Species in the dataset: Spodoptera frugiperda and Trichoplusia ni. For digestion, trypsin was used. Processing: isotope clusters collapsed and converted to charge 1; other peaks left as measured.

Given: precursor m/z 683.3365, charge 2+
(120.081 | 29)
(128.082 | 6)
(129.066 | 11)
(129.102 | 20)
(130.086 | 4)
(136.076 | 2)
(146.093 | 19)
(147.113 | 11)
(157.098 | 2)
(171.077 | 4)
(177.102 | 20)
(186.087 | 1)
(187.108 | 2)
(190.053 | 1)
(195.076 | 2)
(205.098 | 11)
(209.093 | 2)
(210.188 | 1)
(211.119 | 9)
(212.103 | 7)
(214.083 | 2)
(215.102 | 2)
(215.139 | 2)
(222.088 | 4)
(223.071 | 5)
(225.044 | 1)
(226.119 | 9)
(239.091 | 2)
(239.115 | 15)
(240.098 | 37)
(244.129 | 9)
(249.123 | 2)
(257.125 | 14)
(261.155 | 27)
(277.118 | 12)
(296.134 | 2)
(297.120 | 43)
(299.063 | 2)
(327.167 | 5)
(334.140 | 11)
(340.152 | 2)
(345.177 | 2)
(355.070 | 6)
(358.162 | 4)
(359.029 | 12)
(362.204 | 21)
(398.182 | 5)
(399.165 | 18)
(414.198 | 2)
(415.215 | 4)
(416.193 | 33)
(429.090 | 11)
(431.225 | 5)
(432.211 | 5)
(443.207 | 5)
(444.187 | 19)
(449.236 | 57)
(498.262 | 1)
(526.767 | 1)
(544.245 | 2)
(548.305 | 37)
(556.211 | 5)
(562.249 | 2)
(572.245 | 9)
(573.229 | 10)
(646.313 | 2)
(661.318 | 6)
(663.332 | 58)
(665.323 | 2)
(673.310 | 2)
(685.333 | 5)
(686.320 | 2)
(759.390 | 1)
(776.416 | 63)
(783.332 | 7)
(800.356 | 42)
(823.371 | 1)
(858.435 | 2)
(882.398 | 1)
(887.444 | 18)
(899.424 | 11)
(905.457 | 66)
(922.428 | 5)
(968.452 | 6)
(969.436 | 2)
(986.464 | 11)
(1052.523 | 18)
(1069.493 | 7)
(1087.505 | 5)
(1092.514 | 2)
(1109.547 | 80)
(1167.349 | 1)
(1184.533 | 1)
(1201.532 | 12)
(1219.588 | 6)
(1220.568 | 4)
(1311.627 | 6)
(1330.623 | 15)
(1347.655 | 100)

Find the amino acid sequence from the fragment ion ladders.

Neutral precursor mass: 1364.658 Da, from m/z 683.3365 at charge 2+.

y series, read from the C-terminus, starting from water plus a proton (19.018):
y1 147.113: +128.095 = K
y2 261.155: +114.042 = N
y3 362.204: +101.049 = T
y4 449.236: +87.032 = S
y5 548.305: +99.069 = V
y6 663.332: +115.027 = D
y7 776.416: +113.084 = L/I
y8 905.457: +129.041 = E
y9 1052.523: +147.066 = F
y10 1109.547: +57.024 = G
Delta (MH+ - last y): 256.12 = perhaps Q + Q

These singly charged ions give only part of the sequence: {256.12}GFELDVSTNK. Leu and Ile weigh the same, so both are written L.

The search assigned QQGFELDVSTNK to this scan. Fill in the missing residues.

QQ accounts for the 256.12 gap (calc. 256.117).
Peptide mass: 1364.657 Da (calculated).

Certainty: confident
Fragment assignments: 120.081 imm F; 129.102 y1-H2O; 130.086 y1-NH3; 147.113 y1; 177.102 internal GF-CO; 186.087 internal QG; 187.108 internal VS; 205.098 internal GF; 215.102 internal DV; 239.115 b2-H2O; 240.098 b2-NH3; 244.129 y2-NH3; 249.123 internal FE-CO; 257.125 b2; 261.155 y2; 277.118 internal FE; 296.134 b3-H2O; 297.120 b3-NH3; 334.140 internal GFE; 340.152 internal ELD-H2O; 345.177 y3-NH3; 358.162 internal ELD; 362.204 y3; 431.225 y4-H2O; 432.211 y4-NH3; 443.207 b4-H2O; 444.187 b4-NH3; 449.236 y4; 526.767 y9++; 548.305 y5; 572.245 b5-H2O; 573.229 b5-NH3; 663.332 y6; 685.333 b6-H2O; 686.320 b6-NH3; 759.390 y7-NH3; 776.416 y7; 800.356 b7-H2O; 887.444 y8-H2O; 899.424 b8-H2O; 905.457 y8; 986.464 b9-H2O; 1052.523 y9; 1087.505 b10-H2O; 1092.514 y10-NH3; 1109.547 y10; 1219.588 y11-H2O